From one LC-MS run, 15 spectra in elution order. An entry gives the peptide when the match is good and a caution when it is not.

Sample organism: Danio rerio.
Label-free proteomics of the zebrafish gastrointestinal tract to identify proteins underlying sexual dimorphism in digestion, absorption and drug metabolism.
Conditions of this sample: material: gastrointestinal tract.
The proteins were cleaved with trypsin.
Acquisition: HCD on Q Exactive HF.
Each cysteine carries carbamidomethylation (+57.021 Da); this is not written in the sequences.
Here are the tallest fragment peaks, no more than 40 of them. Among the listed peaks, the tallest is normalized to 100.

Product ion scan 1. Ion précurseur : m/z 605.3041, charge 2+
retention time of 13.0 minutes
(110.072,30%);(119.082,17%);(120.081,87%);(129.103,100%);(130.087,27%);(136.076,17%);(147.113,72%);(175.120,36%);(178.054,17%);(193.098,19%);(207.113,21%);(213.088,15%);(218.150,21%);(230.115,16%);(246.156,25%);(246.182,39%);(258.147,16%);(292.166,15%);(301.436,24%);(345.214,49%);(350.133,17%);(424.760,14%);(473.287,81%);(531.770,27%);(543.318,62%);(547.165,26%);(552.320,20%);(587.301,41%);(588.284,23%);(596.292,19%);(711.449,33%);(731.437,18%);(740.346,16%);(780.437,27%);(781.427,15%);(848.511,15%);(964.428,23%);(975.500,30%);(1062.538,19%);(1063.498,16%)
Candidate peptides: {"FSDEKVEEVK": "99%"}
Chemical formula: C53H84N12O20
Stretches of unproven order: K5-E8
Assignments: y1 at 147.113 | y2 at 246.182 | y6 at 731.437 | y8 at 975.500 | y9 at 1062.538 | y9 2+ at 531.770 | b3 at 350.133 | b8 at 964.428 | b9 at 1063.498 | y1-H2O at 129.103 | y1-NH3 at 130.087 | a2 at 207.113 | p-H2O 2+ at 596.292 | immonium F at 120.081

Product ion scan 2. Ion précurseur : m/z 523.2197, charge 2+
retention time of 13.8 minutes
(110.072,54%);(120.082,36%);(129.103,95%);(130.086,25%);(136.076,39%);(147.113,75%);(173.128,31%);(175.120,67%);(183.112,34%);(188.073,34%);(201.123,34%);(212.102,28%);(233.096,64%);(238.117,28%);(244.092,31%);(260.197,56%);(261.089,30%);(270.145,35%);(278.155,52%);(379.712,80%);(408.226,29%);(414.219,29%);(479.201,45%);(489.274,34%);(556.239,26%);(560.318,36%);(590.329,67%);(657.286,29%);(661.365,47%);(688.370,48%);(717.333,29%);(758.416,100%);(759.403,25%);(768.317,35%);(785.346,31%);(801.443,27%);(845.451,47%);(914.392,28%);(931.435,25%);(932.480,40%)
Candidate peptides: {"MEQTYDMK": "99%"}
Chemical formula: C43H68N10O16S2
Stretches of unproven order: Y5-D6
Assignments: y1 at 147.113 | y2 at 278.155 | y4 at 556.239 | y5 at 657.286 | y6 at 785.346 | y7 at 914.392 | b2 at 261.089 | y1-H2O at 129.103 | y1-NH3 at 130.086 | y6-NH3 at 768.317 | a2 at 233.096 | immonium Y at 136.076

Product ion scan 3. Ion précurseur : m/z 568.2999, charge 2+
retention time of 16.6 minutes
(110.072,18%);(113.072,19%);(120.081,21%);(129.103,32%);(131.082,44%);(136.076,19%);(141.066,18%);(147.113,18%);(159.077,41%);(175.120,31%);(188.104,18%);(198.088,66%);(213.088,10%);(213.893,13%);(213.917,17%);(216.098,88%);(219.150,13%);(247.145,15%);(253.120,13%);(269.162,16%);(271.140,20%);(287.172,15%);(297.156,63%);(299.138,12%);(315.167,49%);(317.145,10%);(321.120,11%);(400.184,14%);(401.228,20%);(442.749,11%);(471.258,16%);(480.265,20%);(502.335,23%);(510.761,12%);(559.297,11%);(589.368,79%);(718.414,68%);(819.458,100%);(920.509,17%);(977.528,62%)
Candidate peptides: {"GTGTTESTLIR": "99%"}
Chemical formula: C46H82N14O19
Stretches of unproven order: G1-T2, T8-I10
Assignments: y1 at 175.120 | y4 at 502.335 | y5 at 589.368 | y6 at 718.414 | y7 at 819.458 | y8 at 920.509 | y9 at 977.528 | b2 at 159.077 | b3 at 216.098 | b4 at 317.145 | y7-H2O 2+ at 401.228 | y9-H2O 2+ at 480.265 | b2-H2O at 141.066 | b3-H2O at 198.088 | b4-H2O at 299.138 | b5-H2O at 400.184 | a2 at 131.082 | a3 at 188.104 | p-H2O 2+ at 559.297

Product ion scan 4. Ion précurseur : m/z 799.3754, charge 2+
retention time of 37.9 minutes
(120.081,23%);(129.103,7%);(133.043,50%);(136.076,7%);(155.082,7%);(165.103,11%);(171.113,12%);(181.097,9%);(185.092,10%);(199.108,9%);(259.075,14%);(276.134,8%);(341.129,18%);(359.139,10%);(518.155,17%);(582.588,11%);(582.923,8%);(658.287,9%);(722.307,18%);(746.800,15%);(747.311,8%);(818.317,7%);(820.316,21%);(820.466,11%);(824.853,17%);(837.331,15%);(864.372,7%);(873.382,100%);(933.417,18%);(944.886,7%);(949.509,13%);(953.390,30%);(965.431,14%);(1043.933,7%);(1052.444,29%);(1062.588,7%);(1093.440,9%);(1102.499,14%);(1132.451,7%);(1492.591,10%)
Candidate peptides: {"EM(ox)SGDLESGM(ox)LAVVK": "60%"}
Assignments: y8 at 820.466 | y9 at 949.509 | y10 at 1062.588 | y1-H2O at 129.103 | b2-H2O at 259.075 | b5-H2O at 518.155

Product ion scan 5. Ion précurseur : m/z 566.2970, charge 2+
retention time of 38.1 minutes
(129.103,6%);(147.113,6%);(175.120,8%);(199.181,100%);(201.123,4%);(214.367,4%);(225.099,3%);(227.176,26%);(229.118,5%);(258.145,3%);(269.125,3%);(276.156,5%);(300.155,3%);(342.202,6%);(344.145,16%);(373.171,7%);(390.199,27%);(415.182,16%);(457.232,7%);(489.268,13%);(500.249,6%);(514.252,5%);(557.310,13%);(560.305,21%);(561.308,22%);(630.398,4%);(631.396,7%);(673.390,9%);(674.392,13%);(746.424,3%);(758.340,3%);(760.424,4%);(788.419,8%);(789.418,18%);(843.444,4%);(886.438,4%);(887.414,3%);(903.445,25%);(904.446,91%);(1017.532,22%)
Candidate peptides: {"EEITNVLGEK": "90%"}
Chemical formula: C48H82N12O19
Stretches of unproven order: E1-I3, T4-G8
Assignments: y1 at 147.113 | y2 at 276.156 | y7 at 760.424 | y1-H2O at 129.103 | y2-H2O at 258.145
Likely interfering peptide: LLDDIAVNEK (2+), giving b2 at 227.176 | b3 at 342.202 | y3 at 390.199 | b4 at 457.232 | y4 at 489.268 | y5 at 560.305 | y6 at 673.390 | y7 at 788.419 | y8 at 903.445

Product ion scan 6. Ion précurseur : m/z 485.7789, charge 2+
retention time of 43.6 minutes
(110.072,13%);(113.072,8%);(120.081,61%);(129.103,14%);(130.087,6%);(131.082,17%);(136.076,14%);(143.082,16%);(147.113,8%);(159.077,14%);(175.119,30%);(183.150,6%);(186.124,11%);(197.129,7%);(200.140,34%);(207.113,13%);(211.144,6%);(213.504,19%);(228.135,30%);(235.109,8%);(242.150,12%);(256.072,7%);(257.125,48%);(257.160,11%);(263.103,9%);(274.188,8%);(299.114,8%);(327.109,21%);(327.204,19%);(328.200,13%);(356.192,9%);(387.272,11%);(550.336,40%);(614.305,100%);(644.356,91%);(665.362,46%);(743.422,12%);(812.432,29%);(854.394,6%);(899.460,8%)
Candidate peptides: {"NLVPVLCR": "85%"}
Chemical formula: C42H75N13O11S
Stretches of unproven order: N1-L2, P4-C7
Assignments: y1 at 175.119 | y5 at 644.356 | y6 at 743.422 | b2 at 228.135 | b3 at 327.204 | a2 at 200.140

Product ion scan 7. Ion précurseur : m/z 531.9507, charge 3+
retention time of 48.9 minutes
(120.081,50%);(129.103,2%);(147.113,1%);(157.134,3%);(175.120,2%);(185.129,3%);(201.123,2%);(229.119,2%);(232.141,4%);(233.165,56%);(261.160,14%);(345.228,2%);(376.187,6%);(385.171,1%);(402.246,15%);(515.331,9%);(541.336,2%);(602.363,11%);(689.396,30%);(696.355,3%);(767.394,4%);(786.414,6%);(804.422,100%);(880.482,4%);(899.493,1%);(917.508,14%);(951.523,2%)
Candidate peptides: no confident match
Part of the spectrum fits: FLDSSIGIGR (2+), giving y1 at 175.120 | y2 at 232.141 | b2 at 261.160 | b3 at 376.187 | y4 at 402.246 | y5 at 515.331 | y6 at 602.363 | y7 at 689.396 | y8 at 804.422 | y9 at 917.508

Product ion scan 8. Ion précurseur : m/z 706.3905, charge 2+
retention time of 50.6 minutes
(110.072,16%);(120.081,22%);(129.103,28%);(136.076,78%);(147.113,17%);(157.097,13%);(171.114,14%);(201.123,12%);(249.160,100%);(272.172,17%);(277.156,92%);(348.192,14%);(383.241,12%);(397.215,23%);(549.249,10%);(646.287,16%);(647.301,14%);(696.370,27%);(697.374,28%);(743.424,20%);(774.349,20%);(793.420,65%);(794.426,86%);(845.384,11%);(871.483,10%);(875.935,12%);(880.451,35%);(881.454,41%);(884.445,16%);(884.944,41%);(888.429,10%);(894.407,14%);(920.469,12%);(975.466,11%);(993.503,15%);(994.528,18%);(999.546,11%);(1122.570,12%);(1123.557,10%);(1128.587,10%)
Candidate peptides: {"VALEQQGALMVPR": "90%"}
Chemical formula: C61H106N18O18S
Stretches of unproven order: V1-A2, G7-V11, P12-R13
Assignments: y2 at 272.172 | y7 at 743.424 | y8 at 871.483 | y9 at 999.546 | y10 at 1128.587 | b2 at 171.114
Likely interfering peptide: YLAPNGYGGVQISPPSEHVK (3+), giving y1 at 147.113 | b2 at 277.156 | b3 at 348.192 | y3 at 383.241 | y6 at 696.370 | y7 at 793.420 | y8 at 880.451

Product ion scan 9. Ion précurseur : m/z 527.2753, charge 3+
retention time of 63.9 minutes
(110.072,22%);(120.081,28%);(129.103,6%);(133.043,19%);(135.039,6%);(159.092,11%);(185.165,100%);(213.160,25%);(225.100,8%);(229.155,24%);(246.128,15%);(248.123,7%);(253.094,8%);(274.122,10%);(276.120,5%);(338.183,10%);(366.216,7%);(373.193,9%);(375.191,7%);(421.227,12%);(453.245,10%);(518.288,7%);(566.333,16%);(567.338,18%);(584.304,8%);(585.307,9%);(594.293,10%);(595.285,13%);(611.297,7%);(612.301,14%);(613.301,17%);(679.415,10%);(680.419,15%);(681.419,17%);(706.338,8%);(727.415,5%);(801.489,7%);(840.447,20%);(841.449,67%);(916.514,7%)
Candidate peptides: {"KLLDAWFTNTQDK": "90%"}
Chemical formula: C72H110N18O22
Stretches of unproven order: K1-W6, T8-N9, T10-K13
Assignments: y4 2+ at 246.128 | y6 at 706.338 | b6 at 727.415 | y1-H2O at 129.103 | immonium F at 120.081 | immonium W at 159.092

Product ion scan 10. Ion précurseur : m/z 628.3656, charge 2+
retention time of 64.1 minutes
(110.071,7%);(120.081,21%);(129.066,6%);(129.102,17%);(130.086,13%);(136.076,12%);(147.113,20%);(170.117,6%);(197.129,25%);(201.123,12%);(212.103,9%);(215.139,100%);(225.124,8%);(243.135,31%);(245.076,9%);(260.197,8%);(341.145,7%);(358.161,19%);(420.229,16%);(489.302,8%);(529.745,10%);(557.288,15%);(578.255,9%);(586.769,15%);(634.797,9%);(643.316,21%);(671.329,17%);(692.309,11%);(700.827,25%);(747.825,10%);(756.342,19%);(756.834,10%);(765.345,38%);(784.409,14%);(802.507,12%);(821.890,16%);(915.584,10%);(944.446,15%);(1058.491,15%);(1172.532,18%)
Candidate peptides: {"DPQLSLIGATIK": "90%"}
Chemical formula: C56H98N14O18
Stretches of unproven order: D1-Q3, S5-I7, G8-T10
Assignments: y1 at 147.113 | y2 at 260.197 | y5 at 489.302 | y8 at 802.507 | y9 at 915.584 | b3 at 341.145 | y1-H2O at 129.102 | y1-NH3 at 130.086
Likely interfering peptide: EIIEDLNNCLNHCIK (3+), giving b2 at 243.135 | y3 at 420.229 | y4 at 557.288 | y5 at 671.329 | y6 at 784.409 | y7 at 944.446 | y8 at 1058.491 | y9 at 1172.532

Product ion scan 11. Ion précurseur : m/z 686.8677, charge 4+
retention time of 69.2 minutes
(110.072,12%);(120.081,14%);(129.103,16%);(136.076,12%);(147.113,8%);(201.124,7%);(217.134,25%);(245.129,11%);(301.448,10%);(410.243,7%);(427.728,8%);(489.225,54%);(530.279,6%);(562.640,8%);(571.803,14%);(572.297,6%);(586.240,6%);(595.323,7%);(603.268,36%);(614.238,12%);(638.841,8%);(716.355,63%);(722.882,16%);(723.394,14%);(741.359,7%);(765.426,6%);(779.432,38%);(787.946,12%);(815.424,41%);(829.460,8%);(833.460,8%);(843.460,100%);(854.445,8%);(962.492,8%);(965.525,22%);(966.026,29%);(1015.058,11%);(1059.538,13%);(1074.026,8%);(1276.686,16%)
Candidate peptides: {"STNRPGQIVVSHPALQPFVINPCGR": "90%"}
Chemical formula: C120H194N38O34S
Stretches of unproven order: S1-Q7, V9-H12, P13-A14, P22-R25
Assignments: y4 at 489.225 | y5 at 603.268 | y6 at 716.355 | y7 at 815.424 | y8 at 962.492 | y9 at 1059.538 | y9 2+ at 530.279 | b7 at 741.359 | b8 at 854.445 | b8 2+ at 427.728 | b12 at 1276.686 | b12 2+ at 638.841 | b14 2+ at 722.882 | b15 2+ at 779.432 | b16 2+ at 843.460 | b16 3+ at 562.640 | b18 2+ at 965.525 | b19 2+ at 1015.058 | y5-NH3 at 586.240 | PF-CO internal at 217.134 | PF internal at 245.129 | PALQ internal at 410.243 | immonium H at 110.072 | immonium F at 120.081 | b18 2+ M+1 at 966.026

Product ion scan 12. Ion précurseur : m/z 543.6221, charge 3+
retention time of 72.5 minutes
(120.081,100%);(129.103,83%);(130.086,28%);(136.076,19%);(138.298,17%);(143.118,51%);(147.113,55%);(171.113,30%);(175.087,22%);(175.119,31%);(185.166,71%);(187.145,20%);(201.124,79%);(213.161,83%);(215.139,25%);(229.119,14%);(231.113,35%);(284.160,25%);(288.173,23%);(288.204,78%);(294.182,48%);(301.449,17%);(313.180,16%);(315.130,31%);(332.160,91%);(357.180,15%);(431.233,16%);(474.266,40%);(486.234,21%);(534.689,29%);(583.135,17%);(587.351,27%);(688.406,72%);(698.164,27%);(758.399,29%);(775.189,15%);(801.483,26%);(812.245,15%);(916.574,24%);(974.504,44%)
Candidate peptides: {"DIQDADGIITLADLR": "99%"}
Chemical formula: C69H117N19O26
Stretches of unproven order: D1-I2, D4-I8, A12-D13
Assignments: y1 at 175.119 | y2 at 288.204 | y4 at 474.266 | y5 at 587.351 | y5 2+ at 294.182 | y6 at 688.406 | y7 at 801.483 | b2 at 229.119 | b3 at 357.180 | a2 at 201.124 | QDA internal at 315.130

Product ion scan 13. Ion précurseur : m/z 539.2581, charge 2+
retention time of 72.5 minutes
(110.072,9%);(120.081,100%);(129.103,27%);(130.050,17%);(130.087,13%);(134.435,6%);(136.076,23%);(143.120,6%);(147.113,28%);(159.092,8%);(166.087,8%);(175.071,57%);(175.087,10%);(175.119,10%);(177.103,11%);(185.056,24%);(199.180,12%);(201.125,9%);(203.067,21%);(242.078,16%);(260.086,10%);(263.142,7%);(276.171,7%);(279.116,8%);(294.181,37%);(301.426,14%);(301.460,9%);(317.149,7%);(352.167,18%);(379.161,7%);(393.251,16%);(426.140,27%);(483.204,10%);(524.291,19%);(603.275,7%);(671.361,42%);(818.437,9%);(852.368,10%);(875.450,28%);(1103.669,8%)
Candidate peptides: {"DSGFFMVFK": "99%"}
Chemical formula: C52H72N10O13S
Stretches of unproven order: D1-S2
Assignments: y1 at 147.113 | y2 at 294.181 | y3 at 393.251 | y4 at 524.291 | y5 at 671.361 | y6 at 818.437 | y7 at 875.450 | b2 at 203.067 | b3 at 260.086 | y1-H2O at 129.103 | y1-NH3 at 130.087 | y2-H2O at 276.171 | b2-H2O at 185.056 | b3-H2O at 242.078 | a2 at 175.071 | FM internal at 279.116 | GFF internal at 352.167 | GFFM internal at 483.204 | immonium F at 120.081

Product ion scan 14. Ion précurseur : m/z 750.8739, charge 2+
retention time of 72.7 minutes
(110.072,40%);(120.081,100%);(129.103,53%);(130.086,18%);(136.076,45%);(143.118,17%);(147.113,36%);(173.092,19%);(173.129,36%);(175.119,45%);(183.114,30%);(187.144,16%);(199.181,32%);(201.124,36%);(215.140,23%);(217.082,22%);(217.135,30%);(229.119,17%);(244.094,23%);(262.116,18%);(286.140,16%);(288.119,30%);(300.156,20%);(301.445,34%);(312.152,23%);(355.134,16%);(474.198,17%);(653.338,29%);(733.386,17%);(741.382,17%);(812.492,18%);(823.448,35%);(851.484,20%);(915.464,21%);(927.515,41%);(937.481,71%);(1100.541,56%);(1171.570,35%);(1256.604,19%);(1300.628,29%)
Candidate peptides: {"LSEAYNAVMEFVK": "99%"}
Chemical formula: C68H105N15O21S
Stretches of unproven order: L1-S2, A7-V8, M9-V12
Assignments: y1 at 147.113 | y5 at 653.338 | y7 at 823.448 | y8 at 937.481 | y9 at 1100.541 | y10 at 1171.570 | y11 at 1300.628 | b2 at 201.124 | y1-H2O at 129.103 | y1-NH3 at 130.086 | b2-H2O at 183.114 | b3-H2O at 312.152 | a2 at 173.129 | SE internal at 217.082 | SEA internal at 288.119 | immonium F at 120.081 | immonium Y at 136.076

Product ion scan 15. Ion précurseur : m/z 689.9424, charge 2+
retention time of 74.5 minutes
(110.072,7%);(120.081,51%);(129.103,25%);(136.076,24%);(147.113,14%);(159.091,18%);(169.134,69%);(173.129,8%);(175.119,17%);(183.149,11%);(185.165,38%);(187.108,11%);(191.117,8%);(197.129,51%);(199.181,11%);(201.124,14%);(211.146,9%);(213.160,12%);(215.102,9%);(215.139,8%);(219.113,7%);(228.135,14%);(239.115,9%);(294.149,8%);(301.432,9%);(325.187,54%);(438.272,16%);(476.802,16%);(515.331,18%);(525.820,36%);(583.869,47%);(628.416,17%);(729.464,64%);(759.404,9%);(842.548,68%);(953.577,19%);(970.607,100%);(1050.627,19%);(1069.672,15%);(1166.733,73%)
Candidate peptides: {"IVPVQITINLLR": "99%"}
Chemical formula: C64H115N17O16
Stretches of unproven order: I1-V2, N9-L11
Assignments: y1 at 175.119 | y4 at 515.331 | y5 at 628.416 | y6 at 729.464 | y7 at 842.548 | y8 at 970.607 | y9 at 1069.672 | y10 at 1166.733 | y10 2+ at 583.869 | b2 at 213.160 | y8-NH3 at 953.577 | y8-H2O 2+ at 476.802 | a2 at 185.165 | VP-CO internal at 169.134 | VP internal at 197.129 | IT internal at 215.139 | VQ internal at 228.135 | PVQ internal at 325.187 | PVQI internal at 438.272